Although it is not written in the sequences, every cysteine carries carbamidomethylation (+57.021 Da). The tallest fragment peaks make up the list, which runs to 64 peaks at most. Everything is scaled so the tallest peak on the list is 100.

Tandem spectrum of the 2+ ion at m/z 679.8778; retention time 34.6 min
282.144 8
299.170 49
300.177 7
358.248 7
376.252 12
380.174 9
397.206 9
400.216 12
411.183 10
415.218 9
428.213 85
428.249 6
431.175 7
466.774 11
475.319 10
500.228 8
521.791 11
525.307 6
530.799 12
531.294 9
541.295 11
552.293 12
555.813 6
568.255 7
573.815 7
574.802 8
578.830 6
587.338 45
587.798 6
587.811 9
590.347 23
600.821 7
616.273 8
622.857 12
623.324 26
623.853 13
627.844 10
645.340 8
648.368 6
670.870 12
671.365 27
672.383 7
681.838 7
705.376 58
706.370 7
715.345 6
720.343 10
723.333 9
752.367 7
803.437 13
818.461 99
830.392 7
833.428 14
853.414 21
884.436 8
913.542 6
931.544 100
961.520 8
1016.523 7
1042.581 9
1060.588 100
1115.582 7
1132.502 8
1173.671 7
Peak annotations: 282.144 (b3-NH3) | 299.170 (b3) | 358.248 (y3-H2O) | 376.252 (y3) | 411.183 (b4-NH3) | 428.213 (b4) | 431.175 (int. DDVT) | 475.319 (y4) | 521.791 (y9-H2O++) | 530.799 (y9++) | 541.295 (b5) | 578.830 (y10-NH3++) | 587.338 (y10++) | 590.347 (y5) | 622.857 (y11++) | 670.870 (prec-H2O++) | 671.365 (prec-NH3++) | 705.376 (y6) | 818.461 (y7) | 884.436 (b8) | 913.542 (y8-H2O) | 931.544 (y8) | 1042.581 (y9-H2O) | 1060.588 (y9) | 1173.671 (y10)
Hits:
#1 NALEIIDDVTKK, 99%
Monoisotopic mass: 1357.7453 Da | Explained intensity: 67% | Backbone bonds with an ion: 9 of 11 | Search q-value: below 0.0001 | Measured neutral mass: 1357.741 Da | Stretches of unproven order: T10-K12
Further peaks fit a co-eluting peptide: ATNLALDKQDGPTILVGHSWGGTVITEAGNHPK (5+), giving 400.216 (b4) | 623.324 (y6) | 752.367 (y7) | 853.414 (y8)

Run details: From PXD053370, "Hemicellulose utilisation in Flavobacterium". Taxonomy: Flavobacterium sp. F52. Sample details: strain: DSM2064 (UW101); material: whole cells; medium: minimal A medium with xyloglucan. The digesting enzyme was trypsin. Instrument of acquisition: Orbitrap Fusion.